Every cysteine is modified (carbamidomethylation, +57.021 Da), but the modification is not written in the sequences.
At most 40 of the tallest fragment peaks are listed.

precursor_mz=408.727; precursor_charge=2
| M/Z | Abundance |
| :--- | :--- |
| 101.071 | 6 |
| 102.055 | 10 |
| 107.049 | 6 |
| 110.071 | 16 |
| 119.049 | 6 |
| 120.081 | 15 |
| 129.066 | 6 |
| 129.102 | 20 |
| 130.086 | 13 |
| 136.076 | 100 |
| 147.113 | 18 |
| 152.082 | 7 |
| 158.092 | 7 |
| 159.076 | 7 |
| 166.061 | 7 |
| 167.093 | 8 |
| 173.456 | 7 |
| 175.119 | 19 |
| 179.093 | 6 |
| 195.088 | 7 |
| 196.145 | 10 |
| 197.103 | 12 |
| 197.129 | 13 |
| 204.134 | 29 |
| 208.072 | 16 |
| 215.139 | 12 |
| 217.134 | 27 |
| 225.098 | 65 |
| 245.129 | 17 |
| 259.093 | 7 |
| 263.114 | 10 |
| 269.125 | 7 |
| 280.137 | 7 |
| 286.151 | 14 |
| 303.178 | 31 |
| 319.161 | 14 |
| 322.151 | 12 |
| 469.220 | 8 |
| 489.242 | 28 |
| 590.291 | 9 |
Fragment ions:
E immonium 102.055
y(1)-H2O 129.102
y(1)-NH3 130.086
y(1) 147.113
y(2) 204.134
a(2) 215.139
y(3) 319.161
Leading candidate: IEAALDGK
Assignment confidence: fairly confident, 90%
Formula: C35H61N9O13
Share of listed intensity explained: 18%
Bond coverage: 3 of 7
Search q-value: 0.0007
Source protein: Peptidyl-prolyl cis-trans isomerase (slyD, D5RCP9)
Location: 46-53
Organism: Fusobacterium nucleatum
Observed mass: 815.439 Da
Probably mixed in: SHPFYTGEQR, charge 3, m/z 407.86; its peaks: y(1) 175.119, b(2) 225.098, y(2) 303.178, b(3) 322.151, b(4) 469.220, y(4) 489.242, y(5) 590.291

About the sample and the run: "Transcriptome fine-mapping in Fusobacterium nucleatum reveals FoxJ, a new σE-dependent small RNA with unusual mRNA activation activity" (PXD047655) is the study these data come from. The sample was taken from Fusobacterium nucleatum subsp. nucleatum ATCC 23726. The sample: strain: ATCC 23726; material: cells; genome: NZ_CP028109.1. Protease used: trypsin. Tandem mass spectra were obtained on Orbitrap Fusion by means of HCD fragmentation.